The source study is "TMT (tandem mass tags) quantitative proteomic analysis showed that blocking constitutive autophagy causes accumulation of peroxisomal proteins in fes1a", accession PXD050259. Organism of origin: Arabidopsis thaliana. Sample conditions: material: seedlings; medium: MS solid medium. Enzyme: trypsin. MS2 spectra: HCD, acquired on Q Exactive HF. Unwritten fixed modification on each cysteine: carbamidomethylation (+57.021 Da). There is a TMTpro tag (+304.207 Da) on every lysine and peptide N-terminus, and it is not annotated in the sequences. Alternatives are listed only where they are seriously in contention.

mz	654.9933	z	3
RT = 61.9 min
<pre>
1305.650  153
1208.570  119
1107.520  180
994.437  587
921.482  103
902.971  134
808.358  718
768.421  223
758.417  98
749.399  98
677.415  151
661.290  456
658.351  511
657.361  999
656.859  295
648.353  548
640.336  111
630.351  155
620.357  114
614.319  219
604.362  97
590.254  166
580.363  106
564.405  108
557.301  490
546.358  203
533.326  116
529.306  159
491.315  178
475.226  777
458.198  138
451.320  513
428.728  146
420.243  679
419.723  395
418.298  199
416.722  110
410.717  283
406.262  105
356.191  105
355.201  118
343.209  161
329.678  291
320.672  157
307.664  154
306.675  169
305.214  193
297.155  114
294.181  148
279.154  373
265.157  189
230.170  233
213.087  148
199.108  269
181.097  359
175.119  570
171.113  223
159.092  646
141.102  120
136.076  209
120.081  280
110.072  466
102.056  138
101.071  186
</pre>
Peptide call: DHTPTLWFADNGER - very strong
PTMs: only the fixed ones
Calculated monoisotopic mass: 1961.9556 Da
Bonds covered: 12 of 13
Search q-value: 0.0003
Precursor neutral mass: 1961.958 Da
Marked peaks:
<pre>
1305.650  153 [?]
1208.570  119 [y10]
1107.520  180 [y9]
994.437  587 [y8]
921.482  103 [?]
902.971  134 [?]
808.358  718 [y7]
768.421  223 [?]
758.417  98 [?]
749.399  98 [?]
677.415  151 [?]
661.290  456 [y6]
658.351  511 [b3]
657.361  999 [?]
656.859  295 [?]
648.353  548 [?]
640.336  111 [b3-H2O]
630.351  155 [a3]
620.357  114 [?]
614.319  219 [?]
604.362  97 [?]
590.254  166 [y5]
580.363  106 [?]
564.405  108 [?]
557.301  490 [b2]
546.358  203 [?]
533.326  116 [?]
529.306  159 [a2]
491.315  178 [?]
475.226  777 [y4]
458.198  138 [y4-NH3]
451.320  513 [?]
428.728  146 [b5²⁺]
420.243  679 [b1]
419.723  395 [b5-H2O²⁺]
418.298  199 [?]
416.722  110 [?]
410.717  283 [?]
406.262  105 [?]
356.191  105 [?]
355.201  118 [?]
343.209  161 [?]
329.678  291 [b3²⁺]
320.672  157 [b3-H2O²⁺]
307.664  154 [?]
306.675  169 [?]
305.214  193 [tag ion]
297.155  114 [?]
294.181  148 [?]
279.154  373 [b2²⁺]
265.157  189 [?]
230.170  233 [?]
213.087  148 [?]
199.108  269 [internal-TP]
181.097  359 [y3²⁺]
175.119  570 [y1]
171.113  223 [internal-TP-CO]
159.092  646 [imm(W)]
141.102  120 [?]
136.076  209 [?]
120.081  280 [imm(F)]
110.072  466 [imm(H)]
102.056  138 [imm(E)]
101.071  186 [?]
</pre>